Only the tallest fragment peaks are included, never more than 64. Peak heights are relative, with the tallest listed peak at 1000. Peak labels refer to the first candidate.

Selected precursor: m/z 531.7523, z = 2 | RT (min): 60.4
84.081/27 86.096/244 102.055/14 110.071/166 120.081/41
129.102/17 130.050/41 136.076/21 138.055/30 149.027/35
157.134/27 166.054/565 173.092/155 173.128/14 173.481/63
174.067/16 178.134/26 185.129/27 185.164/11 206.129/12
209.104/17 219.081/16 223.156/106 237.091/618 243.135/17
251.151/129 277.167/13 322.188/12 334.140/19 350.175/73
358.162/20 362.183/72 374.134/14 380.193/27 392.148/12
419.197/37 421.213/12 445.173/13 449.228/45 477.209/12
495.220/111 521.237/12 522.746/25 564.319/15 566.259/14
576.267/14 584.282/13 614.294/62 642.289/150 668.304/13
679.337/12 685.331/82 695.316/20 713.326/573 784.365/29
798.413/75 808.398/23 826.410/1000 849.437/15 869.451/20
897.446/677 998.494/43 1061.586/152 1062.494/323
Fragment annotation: 826.410 -> b7; 897.446 -> b8; 237.091 -> y2; 713.326 -> b6; 166.054 -> y1; 1062.494 -> p; 86.096 -> imm. L/I; 110.071 -> imm. H; 173.092 -> y2-CH4SO; 642.289 -> b5; 251.151 -> b2; 495.220 -> b4; 223.156 -> a2; 685.331 -> a6; 798.413 -> a7; 350.175 -> y3; 362.183 -> b3-H2O; 614.294 -> a5; 449.228 -> b8++; 120.081 -> imm. F; 380.193 -> b3; 157.134 -> AI-CO internal; 185.129 -> AI internal; 522.746 -> p-H2O++; 808.398 -> b7-H2O; 869.451 -> a8; 695.316 -> b6-H2O; 358.162 -> LED internal; 334.140 -> DFA internal; 243.135 -> LE internal; 219.081 -> y2-H2O; 374.134 -> EDF-H2O internal; 102.055 -> imm. E; 477.209 -> b4-H2O; 392.148 -> EDF internal; 421.213 -> y4
Candidate sequences:
  HLEDFAIAM[Oxidation] (almost certain, 99%)
Mods: oxidation on M9
Molecular formula: C47H71N11O15S
Precursor mass error: +4.6 ppm
Bonds covered: 7 of 8
Protein match: Calcium uptake protein 2, mitochondrial (MICU2, Q8IYU8)
Location: 327-335
Observed mass: 1061.490 Da
Stretches of unproven order: H1-L2

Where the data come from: The material is from Homo sapiens. Sample conditions: run type: fraction series; strain: SK-N-MC expressing HLA-A*02:01; material: cells; health: Ewing sarcoma; treatment: untreated; extract: HLA class I peptides (bb7.2 immunoprecipitation); fraction: 7. Keep in mind that nobody digested this sample with a protease before measuring it. The instrument used was Orbitrap Fusion.